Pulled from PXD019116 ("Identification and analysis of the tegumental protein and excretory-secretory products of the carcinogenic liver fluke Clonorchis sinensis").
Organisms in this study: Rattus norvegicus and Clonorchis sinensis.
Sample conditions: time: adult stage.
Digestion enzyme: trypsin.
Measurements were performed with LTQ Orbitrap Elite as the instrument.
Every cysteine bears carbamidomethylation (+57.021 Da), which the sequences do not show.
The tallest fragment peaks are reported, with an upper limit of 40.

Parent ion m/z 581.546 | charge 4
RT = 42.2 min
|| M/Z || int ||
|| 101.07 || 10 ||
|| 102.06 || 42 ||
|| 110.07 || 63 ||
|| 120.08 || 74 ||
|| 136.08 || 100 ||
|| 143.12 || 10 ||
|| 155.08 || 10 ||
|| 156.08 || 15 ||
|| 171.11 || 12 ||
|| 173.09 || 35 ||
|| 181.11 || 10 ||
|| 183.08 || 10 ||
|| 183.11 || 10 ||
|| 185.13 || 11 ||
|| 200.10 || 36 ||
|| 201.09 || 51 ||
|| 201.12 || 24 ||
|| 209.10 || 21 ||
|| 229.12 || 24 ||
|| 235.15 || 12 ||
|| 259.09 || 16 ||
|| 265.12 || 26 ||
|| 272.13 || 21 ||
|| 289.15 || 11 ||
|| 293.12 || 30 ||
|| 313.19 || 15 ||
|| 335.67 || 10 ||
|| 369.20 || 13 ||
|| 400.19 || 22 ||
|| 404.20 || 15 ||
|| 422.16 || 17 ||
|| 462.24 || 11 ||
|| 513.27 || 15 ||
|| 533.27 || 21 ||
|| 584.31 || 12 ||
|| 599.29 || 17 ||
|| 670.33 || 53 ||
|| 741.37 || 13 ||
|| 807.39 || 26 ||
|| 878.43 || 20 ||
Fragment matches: 156.08 y1 +H, 369.20 y3 +GR, 599.29 y5 +TE, 670.33 y6 +A, 335.67 y6^2+, 807.39 y7 +H, 404.20 y7^2+, 878.43 y8 +A, 201.09 b2 +AE, 272.13 b3 +A, 400.19 b4 +Q, 513.27 b5 +I, 584.31 b6 +A, 183.08 b2-H2O, 173.09 a2, 143.12 int(AV-CO), 171.11 int(AV), 181.11 int(AH-CO), 185.13 int(IA), 200.10 int(AQ), 201.12 int(VE-CO), 209.10 int(AH), 229.12 int(VE), 259.09 int(EE), 265.12 int(YE-CO), 293.12 int(YE), 313.19 int(AQI), 422.16 int(YEE), 101.07 Q immonium, 102.06 E immonium, 110.07 H immonium, 136.08 Y immonium
Candidate sequences:
  AEAQIAVEVYEELAHATEGRH	near certain
Modified residues: none